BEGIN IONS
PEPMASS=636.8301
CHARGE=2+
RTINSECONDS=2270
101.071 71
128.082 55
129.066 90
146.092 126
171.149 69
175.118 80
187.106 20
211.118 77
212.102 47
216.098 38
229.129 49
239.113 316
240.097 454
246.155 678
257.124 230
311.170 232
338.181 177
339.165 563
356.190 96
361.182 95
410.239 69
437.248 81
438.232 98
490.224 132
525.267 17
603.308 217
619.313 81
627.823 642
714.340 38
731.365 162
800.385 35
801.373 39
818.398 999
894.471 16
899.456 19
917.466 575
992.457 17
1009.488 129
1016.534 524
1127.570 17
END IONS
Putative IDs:
- QQVVSQLEDAR, confident, 99%
Modifications: none
Calculated mass: 1271.6470 Da
Share of listed intensity explained: 88%
Bond coverage: 9 of 10
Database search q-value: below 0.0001
Protein match: Paramyosin (100114679, A0A7M7H8N9)
Residues: 234-244
Precursor neutral mass: 1271.646 Da
Residues whose order the peaks leave open: none
Ion assignments: a1 101.071 | y1 175.118 | int(VS) 187.106 | int(SQ) 216.098 | a2 229.129 | b2-H2O 239.113 | b2-NH3 240.097 | y2 246.155 | b2 257.124 | b3-H2O 338.181 | b3-NH3 339.165 | b3 356.190 | y3 361.182 | b4-H2O 437.248 | b4-NH3 438.232 | y4 490.224 | b5-NH3 525.267 | y5 603.308 | precursor-H2O++ 627.823 | y6-NH3 714.340 | y6 731.365 | y7-H2O 800.385 | y7-NH3 801.373 | y7 818.398 | b8-H2O 894.471 | y8-H2O 899.456 | y8 917.466 | b9-H2O 1009.488 | y9 1016.534 | y10-NH3 1127.570

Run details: Organism(s): Nasonia vitripennis. Protease: trypsin. Tandem mass spectra were obtained on Q Exactive HF.